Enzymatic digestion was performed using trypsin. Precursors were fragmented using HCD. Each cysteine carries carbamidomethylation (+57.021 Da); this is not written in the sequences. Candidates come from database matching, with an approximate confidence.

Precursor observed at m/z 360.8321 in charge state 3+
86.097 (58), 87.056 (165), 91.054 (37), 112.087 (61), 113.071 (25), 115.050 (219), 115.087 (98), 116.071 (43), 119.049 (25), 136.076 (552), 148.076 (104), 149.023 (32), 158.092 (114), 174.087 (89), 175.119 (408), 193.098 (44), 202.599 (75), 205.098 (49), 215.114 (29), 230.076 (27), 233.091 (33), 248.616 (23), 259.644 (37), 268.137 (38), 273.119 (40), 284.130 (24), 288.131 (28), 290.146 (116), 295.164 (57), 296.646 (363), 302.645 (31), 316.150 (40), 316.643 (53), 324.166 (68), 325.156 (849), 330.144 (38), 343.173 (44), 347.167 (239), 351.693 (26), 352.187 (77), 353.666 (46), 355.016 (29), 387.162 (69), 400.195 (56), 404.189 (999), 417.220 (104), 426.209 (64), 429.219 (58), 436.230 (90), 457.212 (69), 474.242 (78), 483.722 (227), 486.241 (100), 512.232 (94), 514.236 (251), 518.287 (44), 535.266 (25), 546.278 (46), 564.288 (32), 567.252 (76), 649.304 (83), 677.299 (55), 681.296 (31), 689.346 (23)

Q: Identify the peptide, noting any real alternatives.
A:
  GGDR[+14.0157]GGYGGDR - 99%

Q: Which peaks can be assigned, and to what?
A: 87.056: a2 | 112.087: immonium R-NH3 | 115.050: b2 | 136.076: immonium Y | 158.092: y1-NH3 | 174.087: y3²⁺ | 175.119: y1 | 202.599: y4²⁺ | 230.076: b3 | 248.616: b6-H2O²⁺ | 273.119: y2-NH3 | 284.130: y5²⁺ | 290.146: y2 | 330.144: y3-NH3 | 343.173: int GDR[+14.0157] | 347.167: y3 | 387.162: y4-NH3 | 400.195: b4 | 404.189: y4 | 426.209: y8²⁺ | 429.219: a5 | 457.212: b5 | 483.722: y9²⁺ | 486.241: a6 | 512.232: y10²⁺ | 514.236: b6 | 567.252: y5 | 649.304: a7 | 677.299: b7 | 681.296: y7

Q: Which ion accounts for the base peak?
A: At m/z 404.189 the ion is y4, which denotes the last 4 residues (GGDR), charge 1+.

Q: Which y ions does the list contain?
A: y1, y2, y3, y4, y5, y7, y8, y9 and y10.

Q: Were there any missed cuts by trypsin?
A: The peptide contains none.